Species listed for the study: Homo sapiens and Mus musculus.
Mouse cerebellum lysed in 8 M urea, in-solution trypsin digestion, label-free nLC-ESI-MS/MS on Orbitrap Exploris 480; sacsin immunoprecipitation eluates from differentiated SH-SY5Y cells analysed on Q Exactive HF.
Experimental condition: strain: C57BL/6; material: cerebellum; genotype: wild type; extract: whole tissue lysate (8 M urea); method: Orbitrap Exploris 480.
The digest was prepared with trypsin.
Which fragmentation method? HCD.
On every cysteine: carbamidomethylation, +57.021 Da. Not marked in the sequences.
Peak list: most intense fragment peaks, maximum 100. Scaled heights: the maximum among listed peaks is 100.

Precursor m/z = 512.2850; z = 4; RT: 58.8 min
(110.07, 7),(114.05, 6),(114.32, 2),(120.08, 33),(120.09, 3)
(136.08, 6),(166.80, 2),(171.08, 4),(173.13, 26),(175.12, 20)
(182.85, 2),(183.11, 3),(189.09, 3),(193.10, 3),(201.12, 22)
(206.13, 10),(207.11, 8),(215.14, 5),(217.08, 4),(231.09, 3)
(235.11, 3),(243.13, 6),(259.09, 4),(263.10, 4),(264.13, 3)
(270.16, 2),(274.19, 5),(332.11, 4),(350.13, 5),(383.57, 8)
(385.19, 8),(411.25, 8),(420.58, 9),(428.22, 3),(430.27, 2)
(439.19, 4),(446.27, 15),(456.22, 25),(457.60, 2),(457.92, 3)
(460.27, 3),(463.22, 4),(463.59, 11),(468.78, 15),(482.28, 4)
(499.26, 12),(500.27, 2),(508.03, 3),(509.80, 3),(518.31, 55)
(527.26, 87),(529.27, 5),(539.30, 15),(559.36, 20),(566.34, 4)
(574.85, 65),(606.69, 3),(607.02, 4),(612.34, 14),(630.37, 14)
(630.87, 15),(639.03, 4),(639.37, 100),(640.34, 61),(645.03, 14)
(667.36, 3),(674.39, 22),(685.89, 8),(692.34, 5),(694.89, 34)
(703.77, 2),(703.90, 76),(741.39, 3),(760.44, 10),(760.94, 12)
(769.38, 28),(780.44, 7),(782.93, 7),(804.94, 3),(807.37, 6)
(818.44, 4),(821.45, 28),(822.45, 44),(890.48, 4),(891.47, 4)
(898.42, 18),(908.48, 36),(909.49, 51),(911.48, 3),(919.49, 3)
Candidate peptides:
1. [Acetyl]-ADRAALEELVRLQGAHVR (0.99)
PTMs: acetylation on the N-terminus; Molecular formula: C87H148N30O27; Calculated monoisotopic mass: 2045.1130 Da; Intensity explained: 65%; Source protein: Histidine--tRNA ligase, cytoplasmic (Hars1, Q61035); Precursor neutral mass: 2045.111 Da; Residues whose order the peaks leave open: none
Matched peaks: 110.07 = H immonium | 114.05 = b1 | 175.12 = y1 | 193.10 = b3++ | 206.13 = y3++ | 215.14 = internal-LE-CO | 231.09 = internal-EE-CO | 243.13 = internal-LE | 259.09 = internal-EE | 264.13 = b5++ | 270.16 = y5++ | 274.19 = y2 | 383.57 = y10+++ | 385.19 = b3 | 411.25 = y3 | 428.22 = a4 | 439.19 = b4-NH3 | 456.22 = b4 | 460.27 = y8-NH3++ | 468.78 = y8++ | 482.28 = y4 | 508.03 = precursor-NH3++++ | 509.80 = y9-NH3++ | 518.31 = y9++ | 527.26 = b5 | 539.30 = y5 | 566.34 = y10-NH3++ | 574.85 = y10++ | 606.69 = y16+++ | 607.02 = y16+++ iso1 | 612.34 = a6 | 630.37 = y11-H2O++ | 630.87 = y11-NH3++ | 639.37 = y11++ | 640.34 = b6 | 645.03 = y17+++ | 667.36 = y6 | 694.89 = y12-H2O++ | 703.90 = y12++ | 741.39 = a7 | 760.44 = y13++ | 760.94 = y13++ iso1 | 769.38 = b7 | 780.44 = y7 | 782.93 = b14++ | 818.44 = b15++ | 898.42 = b8